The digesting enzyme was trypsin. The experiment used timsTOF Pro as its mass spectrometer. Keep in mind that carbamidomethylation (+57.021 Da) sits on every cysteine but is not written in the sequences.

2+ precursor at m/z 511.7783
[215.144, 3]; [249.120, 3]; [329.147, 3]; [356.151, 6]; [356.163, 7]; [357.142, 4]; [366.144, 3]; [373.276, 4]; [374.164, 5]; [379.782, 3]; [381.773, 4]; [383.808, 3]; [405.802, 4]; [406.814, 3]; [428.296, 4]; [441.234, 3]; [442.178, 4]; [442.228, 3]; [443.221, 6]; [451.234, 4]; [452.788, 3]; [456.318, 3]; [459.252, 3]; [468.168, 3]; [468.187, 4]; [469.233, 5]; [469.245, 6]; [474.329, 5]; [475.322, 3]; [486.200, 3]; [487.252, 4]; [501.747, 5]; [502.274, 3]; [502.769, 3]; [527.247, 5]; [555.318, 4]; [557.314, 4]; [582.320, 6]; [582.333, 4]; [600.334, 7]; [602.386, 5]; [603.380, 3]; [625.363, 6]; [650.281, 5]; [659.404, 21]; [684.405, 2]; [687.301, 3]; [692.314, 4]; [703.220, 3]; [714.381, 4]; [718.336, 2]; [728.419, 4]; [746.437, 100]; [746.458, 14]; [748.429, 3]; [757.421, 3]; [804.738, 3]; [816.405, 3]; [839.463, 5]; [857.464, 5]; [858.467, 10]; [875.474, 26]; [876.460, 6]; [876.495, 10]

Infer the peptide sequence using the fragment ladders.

Precursor m/z = 511.7783, charge = 2+, neutral mass = 1021.542 Da.

y ions in order from the C-terminus, measured from water plus a proton (19.018):
y 373.276: +354.258 = a gap, left open
y 474.329: +101.053 = T
y 602.386: +128.057 = Q
y 659.404: +57.018 = G
y 746.437: +87.033 = S
y 875.474: +129.037 = E
The gap from the last y ion to the whole peptide (MH+) is 147.08, which corresponds to F

b series read N-terminus first; origin at a proton (1.007):
b 650.281: +649.274 = a gap, left open
b 876.460: +226.179 = perhaps L/I + L/I
Whole peptide (MH+, less water) minus the last b ion: 128.08 = K

Combined: FESGQT[226.179 Da]K. These steps give only the mass of each gap.

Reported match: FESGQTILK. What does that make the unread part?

IL weighs 226.168, for the gap of 226.179.
The whole peptide comes to 1021.544 Da, against 1021.542 measured.

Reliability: firm
Fragment ions: y7 746.437 | y8 875.474 | y6 659.404 | y8-17 858.467 | b8 876.460 | y5 602.386 | y8-18 857.464 | b6 650.281 | y4 474.329 | int. SGQT 374.164 | y3 373.276 | y7-18 728.419 | p-18^2 502.769 | a2 249.120 | y4-18 456.318